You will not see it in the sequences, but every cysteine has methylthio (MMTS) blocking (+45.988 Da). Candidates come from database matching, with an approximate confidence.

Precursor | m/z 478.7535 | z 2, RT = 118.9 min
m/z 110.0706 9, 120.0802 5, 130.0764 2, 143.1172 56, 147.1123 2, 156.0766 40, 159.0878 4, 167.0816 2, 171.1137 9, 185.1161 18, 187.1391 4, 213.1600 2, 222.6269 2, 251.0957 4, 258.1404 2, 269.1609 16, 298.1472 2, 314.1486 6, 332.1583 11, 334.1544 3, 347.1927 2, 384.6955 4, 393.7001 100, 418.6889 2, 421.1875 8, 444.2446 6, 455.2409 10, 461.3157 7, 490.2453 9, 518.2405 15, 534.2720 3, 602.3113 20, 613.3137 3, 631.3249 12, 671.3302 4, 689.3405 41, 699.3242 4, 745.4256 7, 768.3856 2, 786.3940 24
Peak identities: 156.0766 (y1), 269.1609 (y2), 455.2409 (y3), 602.3113 (y4), 689.3405 (y5), 786.3940 (y6), 393.7001 (y6^2), 171.1137 (b2), 671.3302 (y5-H2O), 768.3856 (y6-H2O), 384.6955 (y6-H2O^2), 143.1172 (a2), 314.1486 (PSF-H2O internal), 332.1583 (PSF internal), 334.1544 (FW internal), 421.1875 (SFW internal), 518.2405 (PSFW internal), 534.2720 (SFWL internal), 631.3249 (PSFWL internal), 110.0706 (Imm-H), 120.0802 (Imm-F)
Putative peptide: GIPSFWLH (very strong, 99%)
PTMs: none
Calculated monoisotopic mass: 955.4916 Da
Precursor mass error: +0.9 ppm
Cleavages seen: 6 of 7
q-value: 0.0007
Source protein: Nucleosome assembly protein 1-like 1 (HPBE_LOCUS6698, A0A183FIH4)
Protein positions: 118-125
Species: Heligmosomoides polygyrus
Observed mass: 955.492 Da
Specificity: one end was not made by the enzyme
Order taken from the database: G1-I2

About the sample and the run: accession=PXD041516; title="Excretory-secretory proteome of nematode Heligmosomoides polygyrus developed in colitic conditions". Biological source: Heligmosomoides polygyrus bakeri. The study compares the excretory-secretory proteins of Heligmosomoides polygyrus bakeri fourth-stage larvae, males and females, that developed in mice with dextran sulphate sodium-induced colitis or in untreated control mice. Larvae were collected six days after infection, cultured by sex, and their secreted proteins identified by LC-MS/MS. Sample details: material: excretory-secretory products; time: L4 stage (6 days post infection). Digestion: trypsin. Mass spectrometer: LTQ Orbitrap Elite.